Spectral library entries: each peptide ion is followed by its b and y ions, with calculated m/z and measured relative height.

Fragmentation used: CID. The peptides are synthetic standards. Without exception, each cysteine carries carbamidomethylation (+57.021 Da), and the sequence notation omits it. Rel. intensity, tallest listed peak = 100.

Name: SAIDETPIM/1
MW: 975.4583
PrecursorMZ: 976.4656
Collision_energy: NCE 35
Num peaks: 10
360.195 41 y3+
387.187 5 b4+
461.243 25 y4+
516.230 3 b5+
590.285 2 y5+
617.278 100 b6+
705.312 6 y6+
714.330 11 b7+
818.396 10 y7+
827.415 69 b8+

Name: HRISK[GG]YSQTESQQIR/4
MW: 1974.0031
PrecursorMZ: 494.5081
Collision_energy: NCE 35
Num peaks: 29
175.119 7 y1+
272.664 3 y4++
288.203 14 y2+
294.167 1 b2+
316.180 27 y5++
329.510 2 b7+++
368.714 3 b5++
372.197 8 b8+++
380.701 4 y6++
405.879 20 b9+++
416.262 34 y3+
431.225 17 y7++
448.893 92 b10+++
477.904 32 b11+++
520.590 17 b12+++
544.320 25 y4+
557.791 30 b8++
563.276 23 b13+++
600.971 11 b14+++
608.315 26 b9++
613.322 7 y14+++
620.302 2 y10++
631.352 100 y5+
672.836 27 b10++
716.352 8 b11++
760.395 10 y6+
780.382 3 b12++
844.411 7 b13++
861.442 3 y7+

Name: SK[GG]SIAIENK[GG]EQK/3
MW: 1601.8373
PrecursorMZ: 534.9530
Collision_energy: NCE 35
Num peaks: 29
202.611 1 y3++
209.108 7 b3++
275.171 14 y2+
301.169 6 b5++
323.680 10 y4++
330.177 16 b2+
357.711 14 b6++
380.701 33 y5++
404.214 16 y3+
417.209 10 b3+
422.232 10 b7++
445.222 16 y6++
479.254 16 b8++
501.764 63 y7++
530.293 5 b4+
593.825 10 y9++
600.323 15 b9++
601.330 89 b5+
637.341 100 y10++
646.352 31 y4+
664.844 38 b10++
714.414 62 b6+
728.873 55 b11++
758.410 5 y11++
760.395 51 y5+
843.457 27 b7+
889.437 28 y6+
957.500 3 b8+
1002.521 1 y7+

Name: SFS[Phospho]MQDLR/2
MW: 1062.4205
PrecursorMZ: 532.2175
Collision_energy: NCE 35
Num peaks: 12
175.119 10 y1+
235.108 45 b2+
288.203 95 y2+
402.106 9 b3+
403.230 32 y3+
415.167 4 y6++
488.702 15 y7++
661.205 11 b5+
662.329 23 y5+
776.232 35 b6+
829.327 100 y6+
889.316 3 b7+